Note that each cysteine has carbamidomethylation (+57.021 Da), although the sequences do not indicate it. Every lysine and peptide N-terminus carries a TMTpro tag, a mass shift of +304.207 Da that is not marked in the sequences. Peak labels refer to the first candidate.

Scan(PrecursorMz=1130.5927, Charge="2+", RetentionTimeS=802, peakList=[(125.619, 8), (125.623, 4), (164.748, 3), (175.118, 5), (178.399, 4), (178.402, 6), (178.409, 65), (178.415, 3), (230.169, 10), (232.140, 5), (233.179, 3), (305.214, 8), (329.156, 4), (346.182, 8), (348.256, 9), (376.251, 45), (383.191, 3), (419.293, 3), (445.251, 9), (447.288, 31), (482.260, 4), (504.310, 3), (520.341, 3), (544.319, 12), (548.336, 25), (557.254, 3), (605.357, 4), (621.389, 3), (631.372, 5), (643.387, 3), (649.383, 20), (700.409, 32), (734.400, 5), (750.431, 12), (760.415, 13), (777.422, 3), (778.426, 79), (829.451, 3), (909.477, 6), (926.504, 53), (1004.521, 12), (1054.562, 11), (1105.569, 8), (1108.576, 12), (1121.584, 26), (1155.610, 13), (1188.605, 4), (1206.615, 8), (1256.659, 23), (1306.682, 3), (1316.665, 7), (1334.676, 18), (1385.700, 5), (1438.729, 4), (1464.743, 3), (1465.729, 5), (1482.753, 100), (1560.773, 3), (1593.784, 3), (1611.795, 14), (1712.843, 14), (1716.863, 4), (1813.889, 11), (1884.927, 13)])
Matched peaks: y1 +R (175.118) | y2 +G (232.140) | y3 +N (346.182) | y4 +V (445.251) | y5 +V (544.319) | y6 +V (643.387) | y7 +G (700.409) | y8 +E (829.451) | y9 +P (926.504) | y10 +Q (1054.562) | y11 +T (1155.610) | y12 +T (1256.659) | y13 +E (1385.700) | y14 +P (1482.753) | y15 +E (1611.795) | y16 +T (1712.843) | y17 +T (1813.889) | y18 +A (1884.927) | b1 +A (376.251) | b2 +A (447.288) | b3 +T (548.336) | b4 +T (649.383) | b5 +E (778.426) | b7 +PE (1004.521) | b8 +T (1105.569) | b9 +T (1206.615) | b10 +Q (1334.676) | b12 +PE (1560.773) | b14 +GV (1716.863) | y3-NH3 (329.156) | y9-NH3 (909.477) | y14-H2O (1464.743) | y14-NH3 (1465.729) | y15-H2O (1593.784) | b4-H2O (631.372) | b5-H2O (760.415) | b9-H2O (1188.605) | b10-H2O (1316.665) | a1 (348.256) | a2 (419.293) | a3 (520.341) | a4 (621.389) | a5 (750.431) | a10 (1306.682) | precursor-H2O^2 (1121.584) | int PEGV (383.191) | int PEGVV (482.260) | int PETTQ (557.254) | intact tag (305.214)
Likeliest peptide: AATTEPETTQPEGVVVNGR - 0.99
Modifications: only the fixed ones
Measured neutral mass: 2259.171 Da
Stretches of unproven order: none

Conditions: The sample was sourced from Homo sapiens. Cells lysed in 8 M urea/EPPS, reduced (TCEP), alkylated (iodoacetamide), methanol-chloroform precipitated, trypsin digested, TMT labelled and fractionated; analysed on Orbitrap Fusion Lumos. Proteins were digested with trypsin. Note that the data were acquired on Orbitrap Fusion Lumos with HCD fragmentation.